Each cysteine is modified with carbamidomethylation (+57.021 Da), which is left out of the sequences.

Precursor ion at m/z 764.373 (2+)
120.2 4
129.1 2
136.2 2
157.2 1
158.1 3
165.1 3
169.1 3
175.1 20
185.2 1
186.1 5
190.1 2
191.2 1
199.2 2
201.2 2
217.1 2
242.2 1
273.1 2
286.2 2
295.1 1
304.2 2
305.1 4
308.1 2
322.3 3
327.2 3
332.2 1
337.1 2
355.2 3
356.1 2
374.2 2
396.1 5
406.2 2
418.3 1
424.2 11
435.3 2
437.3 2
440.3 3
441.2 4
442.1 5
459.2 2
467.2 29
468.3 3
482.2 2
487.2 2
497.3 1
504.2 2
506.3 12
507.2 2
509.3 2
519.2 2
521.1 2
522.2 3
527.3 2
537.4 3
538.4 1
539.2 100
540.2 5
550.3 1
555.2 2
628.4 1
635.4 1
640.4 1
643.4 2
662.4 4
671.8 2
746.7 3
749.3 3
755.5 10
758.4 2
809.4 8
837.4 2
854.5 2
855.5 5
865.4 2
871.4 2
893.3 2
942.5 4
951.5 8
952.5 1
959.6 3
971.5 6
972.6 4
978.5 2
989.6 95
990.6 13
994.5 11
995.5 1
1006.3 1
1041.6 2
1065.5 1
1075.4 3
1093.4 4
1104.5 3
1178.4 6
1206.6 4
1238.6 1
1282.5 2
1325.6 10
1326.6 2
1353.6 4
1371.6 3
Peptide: GQSEDPGSLLSLFR with a sodium ion in place of a proton (+21.982 Da); the site is not settled (fairly high, 90%)
Taxon: Homo sapiens | Observed mass: 1526.731 Da
Fragment annotation:
y1 +R 175.1
y2 +F 322.3
y3 +L 435.3
y9 989.6
y10 +D 1104.5
b2 +GQ 186.1
b3 +S 273.1
b4 +E(na) 424.2
b5 +D 539.2
b11 1093.4
b12 +L 1206.6
b13 +F 1353.6
y2-NH3 305.1
y4-H2O 504.2
y9-H2O 971.5
b2-NH3 169.1
b5-H2O 521.1
b5-NH3 522.2
b11-H2O 1075.4
a4 396.1
y12-NH3 or a13 1325.6
precursor-H2O²⁺ 755.5
immonium F 120.2
b5 M+1 540.2
y9 M+1 990.6

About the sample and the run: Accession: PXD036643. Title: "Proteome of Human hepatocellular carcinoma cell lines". The sample is from Homo sapiens. Experimental condition: run type: fraction series; strain: HCCLM3; material: cultured cells; health: hepatocellular carcinoma; medium: DMEM with 10% fetal bovine serum; extract: whole-cell lysate tryptic peptides, high-pH reversed-phase fractionated; fraction: 6. Enzyme: trypsin. Peptides were fragmented with HCD and the spectra were recorded on Q Exactive HF. Fragments were measured at unit resolution, so match them within 0.5 m/z.